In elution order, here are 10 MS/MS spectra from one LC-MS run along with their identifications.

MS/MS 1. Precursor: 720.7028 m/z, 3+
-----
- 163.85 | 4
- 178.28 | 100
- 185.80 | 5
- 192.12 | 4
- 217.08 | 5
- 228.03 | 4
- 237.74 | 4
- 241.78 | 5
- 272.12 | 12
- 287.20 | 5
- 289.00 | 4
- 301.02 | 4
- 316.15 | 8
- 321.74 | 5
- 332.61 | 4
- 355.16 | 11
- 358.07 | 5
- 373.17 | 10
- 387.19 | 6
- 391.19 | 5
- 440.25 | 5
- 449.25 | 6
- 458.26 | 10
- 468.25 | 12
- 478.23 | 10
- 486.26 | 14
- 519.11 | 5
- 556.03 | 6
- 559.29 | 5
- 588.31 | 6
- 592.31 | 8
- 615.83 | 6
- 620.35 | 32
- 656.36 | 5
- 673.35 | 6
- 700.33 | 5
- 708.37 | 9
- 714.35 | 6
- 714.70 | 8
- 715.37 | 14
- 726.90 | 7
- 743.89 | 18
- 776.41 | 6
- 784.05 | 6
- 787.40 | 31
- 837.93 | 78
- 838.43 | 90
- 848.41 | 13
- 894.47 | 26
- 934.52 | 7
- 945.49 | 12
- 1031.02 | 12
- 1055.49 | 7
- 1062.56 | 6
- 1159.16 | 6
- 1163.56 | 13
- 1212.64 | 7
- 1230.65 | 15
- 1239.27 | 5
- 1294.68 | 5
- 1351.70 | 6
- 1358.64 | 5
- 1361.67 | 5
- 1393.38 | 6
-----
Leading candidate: VGDTITSAANPAEEALPGYRK
Assignment confidence: 99%
Peak annotations: 217.08 -> DT internal; 272.12 -> b3; 355.16 -> b4-H2O; 373.17 -> b4; 387.19 -> GDTI internal; 449.25 -> y3-NH3; 458.26 -> y8-H2O^2; 468.25 -> b5-H2O; 486.26 -> b5; 615.83 -> y11^2; 620.35 -> y5; 708.37 -> y13^2; 714.70 -> precursor-H2O^3; 743.89 -> y14^2; 787.40 -> y15^2; 837.93 -> y16^2; 838.43 -> y16^2 iso1; 894.47 -> y17^2; 1031.02 -> y20^2; 1062.56 -> y9; 1212.64 -> y11-H2O; 1230.65 -> y11

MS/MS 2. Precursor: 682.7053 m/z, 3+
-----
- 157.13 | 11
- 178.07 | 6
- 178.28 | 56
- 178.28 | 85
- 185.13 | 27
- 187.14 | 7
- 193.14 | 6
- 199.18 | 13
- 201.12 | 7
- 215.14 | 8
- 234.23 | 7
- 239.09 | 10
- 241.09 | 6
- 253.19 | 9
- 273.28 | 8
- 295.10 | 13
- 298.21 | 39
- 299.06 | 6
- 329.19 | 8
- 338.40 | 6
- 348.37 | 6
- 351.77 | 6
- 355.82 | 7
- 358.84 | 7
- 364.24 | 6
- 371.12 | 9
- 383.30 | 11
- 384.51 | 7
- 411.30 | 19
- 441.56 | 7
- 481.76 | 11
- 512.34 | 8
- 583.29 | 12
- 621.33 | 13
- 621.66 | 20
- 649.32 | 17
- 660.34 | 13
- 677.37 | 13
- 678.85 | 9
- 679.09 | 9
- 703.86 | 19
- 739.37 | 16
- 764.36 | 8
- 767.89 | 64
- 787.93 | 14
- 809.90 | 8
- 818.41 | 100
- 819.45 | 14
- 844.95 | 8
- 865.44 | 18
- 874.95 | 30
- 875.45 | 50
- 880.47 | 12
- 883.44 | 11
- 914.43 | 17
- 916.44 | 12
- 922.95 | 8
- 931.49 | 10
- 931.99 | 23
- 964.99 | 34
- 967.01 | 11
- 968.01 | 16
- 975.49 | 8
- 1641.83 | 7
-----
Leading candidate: IALITGASSQGDIGTAIC[+71.0371]RK
Assignment confidence: 90%
Peak annotations: 157.13 -> a2; 185.13 -> b2; 298.21 -> b3; 383.30 -> a4; 411.30 -> b4; 512.34 -> b5; 621.33 -> y18^3; 621.66 -> y18^3 iso1; 660.34 -> y12^2; 703.86 -> y13^2; 739.37 -> y14^2; 767.89 -> y15^2; 818.41 -> y16^2; 819.45 -> y7; 874.95 -> y17^2; 875.45 -> y17^2 iso1; 931.49 -> y18^2; 967.01 -> y19^2

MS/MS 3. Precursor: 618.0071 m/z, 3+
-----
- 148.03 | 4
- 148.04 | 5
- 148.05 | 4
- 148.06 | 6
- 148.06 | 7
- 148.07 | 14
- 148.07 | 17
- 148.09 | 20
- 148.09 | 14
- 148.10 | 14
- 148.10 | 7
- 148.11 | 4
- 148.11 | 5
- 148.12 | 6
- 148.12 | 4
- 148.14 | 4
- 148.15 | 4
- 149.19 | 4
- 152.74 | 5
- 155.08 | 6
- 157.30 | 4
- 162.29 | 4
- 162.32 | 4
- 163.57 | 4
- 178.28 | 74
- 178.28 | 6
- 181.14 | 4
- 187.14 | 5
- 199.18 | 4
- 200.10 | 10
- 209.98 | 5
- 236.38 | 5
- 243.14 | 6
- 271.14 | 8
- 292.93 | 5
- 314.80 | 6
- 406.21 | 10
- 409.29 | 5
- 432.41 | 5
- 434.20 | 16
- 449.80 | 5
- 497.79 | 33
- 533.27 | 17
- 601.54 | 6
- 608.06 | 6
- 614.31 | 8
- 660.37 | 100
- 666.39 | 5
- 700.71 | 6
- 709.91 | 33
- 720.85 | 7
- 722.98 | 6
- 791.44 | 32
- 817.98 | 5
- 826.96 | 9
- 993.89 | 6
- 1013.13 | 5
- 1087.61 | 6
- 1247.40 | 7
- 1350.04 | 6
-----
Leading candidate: AGAAYVPLDPALPGDRLR
Assignment confidence: 90%
Peak annotations: 200.10 -> b3; 243.14 -> a4; 271.14 -> b4; 406.21 -> a5; 434.20 -> b5; 497.79 -> y9^2; 533.27 -> b6; 660.37 -> y12^2; 709.91 -> y13^2; 791.44 -> y14^2; 826.96 -> y15^2

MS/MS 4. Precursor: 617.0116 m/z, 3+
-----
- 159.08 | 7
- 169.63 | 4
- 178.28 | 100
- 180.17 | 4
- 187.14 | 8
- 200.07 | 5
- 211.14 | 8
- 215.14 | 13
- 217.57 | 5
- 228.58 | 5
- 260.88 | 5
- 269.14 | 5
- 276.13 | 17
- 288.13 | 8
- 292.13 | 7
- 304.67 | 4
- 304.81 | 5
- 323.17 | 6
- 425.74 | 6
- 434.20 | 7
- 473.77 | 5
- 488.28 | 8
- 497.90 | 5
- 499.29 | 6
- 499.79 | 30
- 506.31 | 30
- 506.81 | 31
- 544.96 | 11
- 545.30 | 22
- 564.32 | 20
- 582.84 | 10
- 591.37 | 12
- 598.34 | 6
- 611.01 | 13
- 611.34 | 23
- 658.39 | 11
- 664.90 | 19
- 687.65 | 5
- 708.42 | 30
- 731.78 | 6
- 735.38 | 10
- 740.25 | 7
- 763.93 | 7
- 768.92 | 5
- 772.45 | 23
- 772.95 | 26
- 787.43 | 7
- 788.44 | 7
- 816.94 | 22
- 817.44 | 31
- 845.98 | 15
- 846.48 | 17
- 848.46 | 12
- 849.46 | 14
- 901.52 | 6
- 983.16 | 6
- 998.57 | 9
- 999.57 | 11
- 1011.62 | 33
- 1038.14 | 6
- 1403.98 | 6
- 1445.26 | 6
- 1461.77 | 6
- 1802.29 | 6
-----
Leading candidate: ASFQSFGIPGQLEVIKK
Assignment confidence: 90%
Peak annotations: 159.08 -> b2; 288.13 -> b3-H2O; 292.13 -> SFG internal; 434.20 -> b4; 506.31 -> y9^2; 506.81 -> y9^2 iso1; 564.32 -> y15^3; 591.37 -> y11^2; 611.01 -> precursor-H2O^3; 611.34 -> precursor-NH3^3; 664.90 -> y12^2; 708.42 -> y13^2; 763.93 -> y14-NH3^2; 772.45 -> y14^2; 772.95 -> y14^2 iso1; 845.98 -> y15^2; 846.48 -> y15^2 iso1; 1011.62 -> y9

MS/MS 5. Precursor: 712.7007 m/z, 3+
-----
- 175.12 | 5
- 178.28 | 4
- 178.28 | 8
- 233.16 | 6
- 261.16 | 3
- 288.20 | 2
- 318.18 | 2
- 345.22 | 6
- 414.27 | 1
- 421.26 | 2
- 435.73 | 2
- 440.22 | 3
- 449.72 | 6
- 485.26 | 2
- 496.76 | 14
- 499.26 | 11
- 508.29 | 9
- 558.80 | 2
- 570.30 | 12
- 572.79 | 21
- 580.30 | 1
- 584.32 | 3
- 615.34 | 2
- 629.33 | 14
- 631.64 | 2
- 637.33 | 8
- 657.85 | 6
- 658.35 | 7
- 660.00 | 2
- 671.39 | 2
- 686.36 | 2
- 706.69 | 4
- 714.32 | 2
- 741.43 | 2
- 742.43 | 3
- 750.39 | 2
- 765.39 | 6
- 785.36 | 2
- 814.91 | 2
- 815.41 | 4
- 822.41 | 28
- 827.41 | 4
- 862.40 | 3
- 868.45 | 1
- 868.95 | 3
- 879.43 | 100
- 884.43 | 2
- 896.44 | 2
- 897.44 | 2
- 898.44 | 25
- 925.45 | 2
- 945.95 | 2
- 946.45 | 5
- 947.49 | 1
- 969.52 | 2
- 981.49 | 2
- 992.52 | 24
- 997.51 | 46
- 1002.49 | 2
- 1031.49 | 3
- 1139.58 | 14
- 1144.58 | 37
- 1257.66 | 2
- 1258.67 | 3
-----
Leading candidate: IAVHYGADAVFIGGQEYGLR
Assignment confidence: 99%
Peak annotations: 175.12 -> y1; 233.16 -> FI-CO internal; 261.16 -> FI internal; 288.20 -> y2; 318.18 -> AVF internal; 345.22 -> y3; 421.26 -> b4; 440.22 -> y8^2; 449.72 -> b9^2; 496.76 -> y9^2; 499.26 -> b10^2; 508.29 -> y4; 570.30 -> y10^2; 572.79 -> b11^2; 584.32 -> b5; 629.33 -> b12^2; 637.33 -> y5; 657.85 -> b13^2; 658.35 -> b13^2 iso1; 686.36 -> b14^2; 706.69 -> precursor-H2O^3; 750.39 -> b15^2; 765.39 -> y6; 814.91 -> b16^2; 815.41 -> b16^2 iso1; 822.41 -> y7; 827.41 -> b8; 862.40 -> y8-NH3; 879.43 -> y8; 896.44 -> b17^2; 898.44 -> b9; 969.52 -> a10; 981.49 -> b19^2; 992.52 -> y9; 997.51 -> b10; 1139.58 -> y10; 1144.58 -> b11; 1257.66 -> b12; 1258.67 -> b12 iso1

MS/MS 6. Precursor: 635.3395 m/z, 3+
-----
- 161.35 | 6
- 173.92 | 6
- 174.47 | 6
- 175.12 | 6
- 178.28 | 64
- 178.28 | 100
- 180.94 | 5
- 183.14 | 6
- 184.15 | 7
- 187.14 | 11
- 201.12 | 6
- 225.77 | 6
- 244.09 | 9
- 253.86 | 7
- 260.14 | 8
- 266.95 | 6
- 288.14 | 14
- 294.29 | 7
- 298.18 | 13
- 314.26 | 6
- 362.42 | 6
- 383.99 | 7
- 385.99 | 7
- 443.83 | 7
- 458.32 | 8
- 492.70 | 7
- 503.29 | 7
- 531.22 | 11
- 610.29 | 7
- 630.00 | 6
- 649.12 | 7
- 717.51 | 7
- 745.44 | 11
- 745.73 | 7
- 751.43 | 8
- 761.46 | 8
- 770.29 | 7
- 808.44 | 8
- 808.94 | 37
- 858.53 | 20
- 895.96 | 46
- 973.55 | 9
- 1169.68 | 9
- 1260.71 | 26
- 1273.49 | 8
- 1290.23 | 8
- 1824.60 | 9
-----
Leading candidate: IC[+71.0371]DQISDSILDEILKK
Assignment confidence: 90%
Peak annotations: 260.14 -> a2; 288.14 -> b2; 531.22 -> b4; 745.44 -> y6; 751.43 -> y13^2; 808.94 -> y14^2; 858.53 -> y7; 895.96 -> y15^2; 1260.71 -> y11

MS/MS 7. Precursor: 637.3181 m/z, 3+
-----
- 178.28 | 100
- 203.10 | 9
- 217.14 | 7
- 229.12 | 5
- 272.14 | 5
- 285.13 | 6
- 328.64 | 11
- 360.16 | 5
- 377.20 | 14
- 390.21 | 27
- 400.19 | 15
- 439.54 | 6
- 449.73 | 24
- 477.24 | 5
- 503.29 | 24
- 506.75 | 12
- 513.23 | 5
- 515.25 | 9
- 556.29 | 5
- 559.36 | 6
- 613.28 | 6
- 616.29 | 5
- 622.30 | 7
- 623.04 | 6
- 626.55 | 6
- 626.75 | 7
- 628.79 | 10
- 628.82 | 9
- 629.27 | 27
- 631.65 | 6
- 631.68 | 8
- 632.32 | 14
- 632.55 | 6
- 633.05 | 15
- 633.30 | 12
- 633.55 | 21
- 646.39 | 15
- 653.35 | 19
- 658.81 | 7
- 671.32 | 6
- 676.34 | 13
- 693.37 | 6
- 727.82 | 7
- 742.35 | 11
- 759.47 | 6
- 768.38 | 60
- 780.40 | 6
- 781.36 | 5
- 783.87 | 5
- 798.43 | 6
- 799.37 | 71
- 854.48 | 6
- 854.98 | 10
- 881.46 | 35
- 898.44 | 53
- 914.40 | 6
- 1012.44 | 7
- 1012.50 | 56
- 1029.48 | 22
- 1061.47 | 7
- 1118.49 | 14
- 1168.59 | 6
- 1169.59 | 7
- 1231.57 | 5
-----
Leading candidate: HFTQDLGVMLDYLTEK
Assignment confidence: 99%
Peak annotations: 229.12 -> DL internal; 285.13 -> b2; 360.16 -> MLD internal; 377.20 -> y3; 400.19 -> b7^2; 449.73 -> b8^2; 506.75 -> y8^2; 515.25 -> b9^2; 556.29 -> y9^2; 629.27 -> b5; 653.35 -> y5; 742.35 -> b6; 768.38 -> y6; 781.36 -> b7-H2O; 799.37 -> b7; 881.46 -> y7; 898.44 -> b8; 1012.50 -> y8; 1029.48 -> b9; 1168.59 -> y10; 1169.59 -> y10 iso1

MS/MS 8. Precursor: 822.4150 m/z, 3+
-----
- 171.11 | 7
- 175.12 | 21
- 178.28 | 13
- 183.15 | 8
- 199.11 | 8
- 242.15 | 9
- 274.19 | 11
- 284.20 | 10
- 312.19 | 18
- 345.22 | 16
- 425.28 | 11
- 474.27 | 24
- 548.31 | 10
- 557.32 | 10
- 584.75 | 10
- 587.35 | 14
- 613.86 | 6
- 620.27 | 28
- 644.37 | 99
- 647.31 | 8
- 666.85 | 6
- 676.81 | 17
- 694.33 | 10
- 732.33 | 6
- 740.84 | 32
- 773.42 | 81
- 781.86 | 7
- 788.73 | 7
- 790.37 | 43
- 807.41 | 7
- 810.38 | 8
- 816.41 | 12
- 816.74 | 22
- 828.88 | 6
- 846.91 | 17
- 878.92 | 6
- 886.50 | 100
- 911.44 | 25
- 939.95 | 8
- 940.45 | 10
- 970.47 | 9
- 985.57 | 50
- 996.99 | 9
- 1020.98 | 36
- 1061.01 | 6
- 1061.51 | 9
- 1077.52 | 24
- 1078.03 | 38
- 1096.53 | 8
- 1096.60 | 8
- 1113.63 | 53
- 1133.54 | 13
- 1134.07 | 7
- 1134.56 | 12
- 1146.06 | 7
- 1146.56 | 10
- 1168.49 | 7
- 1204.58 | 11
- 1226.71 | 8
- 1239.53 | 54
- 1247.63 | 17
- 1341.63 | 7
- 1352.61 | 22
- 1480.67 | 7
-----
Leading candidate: KQQFDYNEDAIQVLEGLEAVR
Assignment confidence: 99%
Peak annotations: 171.11 -> GL internal; 175.12 -> y1; 242.15 -> IQ internal; 274.19 -> y2; 345.22 -> y3; 474.27 -> y4; 548.31 -> y10-H2O^2; 557.32 -> y10^2; 584.75 -> b9^2; 587.35 -> y5; 613.86 -> y11^2; 620.27 -> b10^2; 644.37 -> y6; 647.31 -> b5; 676.81 -> b11^2; 732.33 -> b12-NH3^2; 740.84 -> b12^2; 773.42 -> y7; 781.86 -> b13-NH3^2; 790.37 -> b13^2; 810.38 -> b6; 816.41 -> precursor-H2O^3; 816.74 -> precursor-NH3^3; 846.91 -> b14^2; 886.50 -> y8; 911.44 -> b15^2; 939.95 -> b16^2; 940.45 -> b16^2 iso1; 985.57 -> y9; 1061.01 -> b18^2; 1061.51 -> b18^2 iso1; 1096.53 -> b19^2; 1096.60 -> y10-NH3; 1113.63 -> y10; 1146.06 -> b20^2; 1146.56 -> b20^2 iso1; 1168.49 -> b9; 1226.71 -> y11; 1239.53 -> b10; 1352.61 -> b11; 1480.67 -> b12

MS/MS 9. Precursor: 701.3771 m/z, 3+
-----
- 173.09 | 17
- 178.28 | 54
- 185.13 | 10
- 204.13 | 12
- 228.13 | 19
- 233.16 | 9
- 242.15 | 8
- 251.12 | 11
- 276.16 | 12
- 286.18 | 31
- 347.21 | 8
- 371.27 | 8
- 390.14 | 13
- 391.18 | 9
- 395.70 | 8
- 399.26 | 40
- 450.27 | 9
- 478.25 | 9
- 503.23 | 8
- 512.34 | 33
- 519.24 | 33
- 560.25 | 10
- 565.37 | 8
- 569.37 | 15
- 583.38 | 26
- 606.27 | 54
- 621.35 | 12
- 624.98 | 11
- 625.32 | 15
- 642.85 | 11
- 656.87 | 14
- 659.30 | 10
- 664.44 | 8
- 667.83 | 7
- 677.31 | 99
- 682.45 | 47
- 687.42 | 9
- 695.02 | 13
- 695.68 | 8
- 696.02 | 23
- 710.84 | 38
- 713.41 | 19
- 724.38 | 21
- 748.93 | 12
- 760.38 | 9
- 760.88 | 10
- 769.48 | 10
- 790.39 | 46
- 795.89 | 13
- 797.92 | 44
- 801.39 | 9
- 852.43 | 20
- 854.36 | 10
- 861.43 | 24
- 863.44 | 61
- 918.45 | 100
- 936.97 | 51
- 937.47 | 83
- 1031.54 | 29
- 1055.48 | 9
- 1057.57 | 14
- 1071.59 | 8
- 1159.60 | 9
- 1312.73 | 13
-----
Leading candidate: TALLIAVSC[+71.0371]QLGAIASGADEK
Assignment confidence: 90%
Peak annotations: 173.09 -> b2; 185.13 -> AL internal; 242.15 -> QL internal; 251.12 -> y5-H2O^2; 276.16 -> y2; 286.18 -> b3; 371.27 -> a4; 390.14 -> SC[+71.0371]Q internal; 391.18 -> y3; 395.70 -> y8^2; 399.26 -> b4; 503.23 -> SC[+71.0371]QL internal; 512.34 -> b5; 519.24 -> y5; 565.37 -> b6-H2O; 583.38 -> b6; 606.27 -> y6; 659.30 -> y7-H2O; 664.44 -> b7-H2O; 677.31 -> y7; 682.45 -> b7; 710.84 -> y14^2; 760.38 -> y15^2; 760.88 -> y15^2 iso1; 769.48 -> b8; 790.39 -> y8; 795.89 -> y16^2; 852.43 -> y17^2; 861.43 -> y9; 918.45 -> y10; 1031.54 -> y11; 1071.59 -> b10; 1159.60 -> y12; 1312.73 -> b13

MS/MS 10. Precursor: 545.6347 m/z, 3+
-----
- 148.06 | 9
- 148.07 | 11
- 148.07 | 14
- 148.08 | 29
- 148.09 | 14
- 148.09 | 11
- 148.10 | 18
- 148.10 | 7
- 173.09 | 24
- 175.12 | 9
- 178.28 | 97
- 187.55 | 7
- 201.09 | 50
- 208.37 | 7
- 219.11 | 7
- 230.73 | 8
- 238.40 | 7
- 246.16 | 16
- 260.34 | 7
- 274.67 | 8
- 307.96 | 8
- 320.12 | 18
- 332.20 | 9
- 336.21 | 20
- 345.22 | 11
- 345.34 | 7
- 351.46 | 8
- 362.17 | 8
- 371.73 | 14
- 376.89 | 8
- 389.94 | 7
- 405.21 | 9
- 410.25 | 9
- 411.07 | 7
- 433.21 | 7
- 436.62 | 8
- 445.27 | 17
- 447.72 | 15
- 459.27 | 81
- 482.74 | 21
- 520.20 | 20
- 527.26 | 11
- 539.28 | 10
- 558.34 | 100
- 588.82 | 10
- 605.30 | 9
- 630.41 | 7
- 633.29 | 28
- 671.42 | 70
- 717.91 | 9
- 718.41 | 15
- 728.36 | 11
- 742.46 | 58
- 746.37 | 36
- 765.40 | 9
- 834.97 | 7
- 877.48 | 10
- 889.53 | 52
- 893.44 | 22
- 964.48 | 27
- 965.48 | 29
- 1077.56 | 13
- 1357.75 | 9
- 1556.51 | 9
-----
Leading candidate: AEFGDILFALVNVAR
Assignment confidence: 99%
Peak annotations: 173.09 -> a2; 175.12 -> y1; 201.09 -> b2; 219.11 -> FA internal; 246.16 -> y2; 320.12 -> FGD internal; 332.20 -> LFA internal; 336.21 -> y6^2; 345.22 -> y3; 371.73 -> y7^2; 433.21 -> FGDI internal; 445.27 -> y8^2; 459.27 -> y4; 520.20 -> b5; 558.34 -> y5; 605.30 -> a6; 633.29 -> b6; 671.42 -> y6; 717.91 -> y13^2; 718.41 -> y13^2 iso1; 728.36 -> b7-H2O; 742.46 -> y7; 746.37 -> b7; 889.53 -> y8; 893.44 -> b8; 964.48 -> b9; 965.48 -> b9 iso1; 1077.56 -> b10

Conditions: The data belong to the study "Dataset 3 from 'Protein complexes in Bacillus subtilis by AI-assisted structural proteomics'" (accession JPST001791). Origin (species): Bacillus subtilis subsp. subtilis str. 168. The digesting enzyme was trypsin. Spectra were acquired on Orbitrap Fusion Lumos.